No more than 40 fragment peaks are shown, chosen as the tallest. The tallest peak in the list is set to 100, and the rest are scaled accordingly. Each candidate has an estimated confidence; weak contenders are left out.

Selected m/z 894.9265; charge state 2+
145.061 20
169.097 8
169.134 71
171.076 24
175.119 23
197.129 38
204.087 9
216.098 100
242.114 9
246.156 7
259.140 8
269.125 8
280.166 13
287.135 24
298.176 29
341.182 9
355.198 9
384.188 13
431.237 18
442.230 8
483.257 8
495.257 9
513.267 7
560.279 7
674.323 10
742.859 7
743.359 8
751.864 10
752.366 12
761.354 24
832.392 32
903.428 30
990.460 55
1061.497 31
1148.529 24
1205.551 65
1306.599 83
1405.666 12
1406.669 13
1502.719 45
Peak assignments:
* 145.061 = b2
* 175.119 = y1
* 216.098 = internal GSA
* 246.156 = y2
* 280.166 = internal PVT-H2O
* 287.135 = internal GAAS
* 298.176 = internal PVT
* 355.198 = internal SAPV
* 431.237 = y4
* 560.279 = y5
* 674.323 = y6
* 761.354 = y7
* 832.392 = y8
* 903.428 = y9
* 990.460 = y10
* 1061.497 = y11
Sequence: SGSAPVTGAASAASNEANAR, 95%
Molecular formula: C70H117N25O30; Calculated mass: 1787.8398 Da; Error: -0.8 ppm; Share of listed intensity explained: 46%; Bond coverage: 11 of 19; Residues the ladder does not order: S1-G2, S3-A9, A17-N18

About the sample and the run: Proteolytic enzyme: trypsin. These are HCD spectra acquired on Orbitrap Fusion Lumos.